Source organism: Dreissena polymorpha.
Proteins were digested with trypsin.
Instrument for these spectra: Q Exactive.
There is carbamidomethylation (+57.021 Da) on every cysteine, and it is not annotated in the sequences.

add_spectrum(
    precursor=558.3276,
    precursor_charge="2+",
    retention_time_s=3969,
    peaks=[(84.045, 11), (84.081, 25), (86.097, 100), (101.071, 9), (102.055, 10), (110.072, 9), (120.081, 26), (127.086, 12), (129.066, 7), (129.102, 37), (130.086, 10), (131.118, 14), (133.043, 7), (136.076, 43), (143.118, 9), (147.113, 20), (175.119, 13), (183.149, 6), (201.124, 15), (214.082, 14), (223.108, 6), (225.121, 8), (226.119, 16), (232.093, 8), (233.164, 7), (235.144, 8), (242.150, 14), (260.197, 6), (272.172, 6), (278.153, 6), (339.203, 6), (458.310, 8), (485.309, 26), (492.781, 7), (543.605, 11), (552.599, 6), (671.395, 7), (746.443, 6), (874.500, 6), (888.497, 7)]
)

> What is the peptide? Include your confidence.
  IQQLELLMK (98%)

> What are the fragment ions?
84.05 -> Imm-E-H2O, 84.08 -> Imm-K-NH3, 86.10 -> Imm-L/I, 101.07 -> Imm-Q, 102.06 -> Imm-E, 129.10 -> y1-H2O, 130.09 -> y1-NH3, 147.11 -> y1, 225.12 -> b2-NH3, 242.15 -> b2, 278.15 -> y2, 492.78 -> y8-H2O^2, 746.44 -> y6, 874.50 -> y7

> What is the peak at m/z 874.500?
The peak at m/z 874.500 is y7: the last 7 residues (QLELLMK), charge 1+.

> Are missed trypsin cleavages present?
None.